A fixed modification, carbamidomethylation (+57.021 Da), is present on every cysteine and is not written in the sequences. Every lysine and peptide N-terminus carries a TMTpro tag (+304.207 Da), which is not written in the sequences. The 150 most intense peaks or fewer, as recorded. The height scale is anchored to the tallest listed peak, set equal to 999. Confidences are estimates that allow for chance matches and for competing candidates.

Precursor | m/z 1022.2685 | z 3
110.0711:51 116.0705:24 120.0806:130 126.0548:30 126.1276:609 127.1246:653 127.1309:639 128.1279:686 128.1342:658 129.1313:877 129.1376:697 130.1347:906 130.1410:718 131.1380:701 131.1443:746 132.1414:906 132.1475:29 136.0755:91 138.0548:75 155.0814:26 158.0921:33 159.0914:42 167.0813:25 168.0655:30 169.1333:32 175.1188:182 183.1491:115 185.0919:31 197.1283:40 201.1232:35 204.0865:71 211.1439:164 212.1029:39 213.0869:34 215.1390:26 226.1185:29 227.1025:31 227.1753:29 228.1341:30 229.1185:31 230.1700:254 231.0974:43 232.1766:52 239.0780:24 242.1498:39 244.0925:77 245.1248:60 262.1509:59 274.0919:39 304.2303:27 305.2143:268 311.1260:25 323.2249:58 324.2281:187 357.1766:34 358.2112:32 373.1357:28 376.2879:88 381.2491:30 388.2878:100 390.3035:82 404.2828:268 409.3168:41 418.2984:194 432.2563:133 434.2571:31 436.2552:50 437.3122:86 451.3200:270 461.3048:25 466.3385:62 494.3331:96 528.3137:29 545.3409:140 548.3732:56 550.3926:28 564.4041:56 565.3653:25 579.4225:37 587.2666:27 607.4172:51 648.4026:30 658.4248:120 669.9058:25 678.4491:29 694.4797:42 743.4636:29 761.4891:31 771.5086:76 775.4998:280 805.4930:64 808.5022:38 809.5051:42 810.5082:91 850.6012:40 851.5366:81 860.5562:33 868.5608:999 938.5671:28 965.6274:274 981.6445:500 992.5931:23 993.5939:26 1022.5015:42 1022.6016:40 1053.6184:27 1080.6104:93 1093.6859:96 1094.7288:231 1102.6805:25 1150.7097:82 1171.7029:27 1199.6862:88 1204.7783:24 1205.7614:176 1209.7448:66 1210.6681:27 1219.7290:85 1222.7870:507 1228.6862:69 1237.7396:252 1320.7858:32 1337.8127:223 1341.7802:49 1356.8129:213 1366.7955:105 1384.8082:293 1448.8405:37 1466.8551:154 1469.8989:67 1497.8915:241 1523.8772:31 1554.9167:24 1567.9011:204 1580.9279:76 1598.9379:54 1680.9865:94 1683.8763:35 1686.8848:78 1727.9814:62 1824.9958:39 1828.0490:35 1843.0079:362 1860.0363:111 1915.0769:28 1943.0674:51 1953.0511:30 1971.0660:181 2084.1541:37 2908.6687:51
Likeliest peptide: LKDQGSFLTEDQILPLLLGISR (0.99)
Mods: only the fixed ones
Calculated mass: 3063.7829 Da
Error: +0.2 ppm
Backbone bonds with an ion: 20 of 21
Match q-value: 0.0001
Source protein: Serine/threonine-protein kinase 16 (Stk16, O88697)
Protein positions: 113-134
Order not fixed by the main ion series: G19-I20
Annotated peaks:
immonium F 120.0806
tag reporter 126.1276
tag reporter 127.1246
tag reporter 127.1309
tag reporter 128.1279
tag reporter 128.1342
tag reporter 129.1313
tag reporter 129.1376
tag reporter 130.1347
tag reporter 130.1410
tag reporter 131.1380
tag reporter 131.1443
tag reporter 132.1414
tag reporter 132.1475
y1-NH3 158.0921
y1 175.1188
LP-CO internal 183.1491
LT-H2O internal 197.1283
IS internal 201.1232
LP internal 211.1439
TE-H2O internal 213.0869
LT internal 215.1390
IL internal 227.1753
TE internal 231.0974
QI internal 242.1498
DQ internal 244.0925
y2-NH3 245.1248
y2 262.1509
intact tag 305.2143
ILP internal 324.2281
DQI internal 357.1766
y3-NH3 358.2112
EDQ internal 373.1357
a1 390.3035
b1 418.2984
y4 432.2563
ILPL internal 437.3122
PLLLG internal 494.3331
y5-NH3 528.3137
y5 545.3409
PLLLGI internal 607.4172
y6 658.4248
y7 771.5086
b2 850.6012
y8-NH3 851.5366
y8 868.5608
b3 965.6274
y9 981.6445
b4 1093.6859
y10 1094.7288
b5 1150.7097
y11-H2O 1204.7783
y11-NH3 1205.7614
a6 1209.7448
b6-H2O 1219.7290
y11 1222.7870
b6 1237.7396
y12-NH3 1320.7858
y12 1337.8127
a7 1356.8129
b7-H2O 1366.7955
b7 1384.8082
y13-H2O 1448.8405
y13 1466.8551
a8 1469.8989
b8 1497.8915
y14 1567.9011
b9-H2O 1580.9279
b9 1598.9379
y15 1680.9865
b10 1727.9814
b11-H2O 1824.9958
y16 1828.0490
b11 1843.0079
y17 1915.0769
a12 1943.0674
b12-H2O 1953.0511
b12 1971.0660
b13 2084.1541

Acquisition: Organism(s): Mus musculus. Cleavage enzyme: trypsin. Instrument | Orbitrap Fusion Lumos.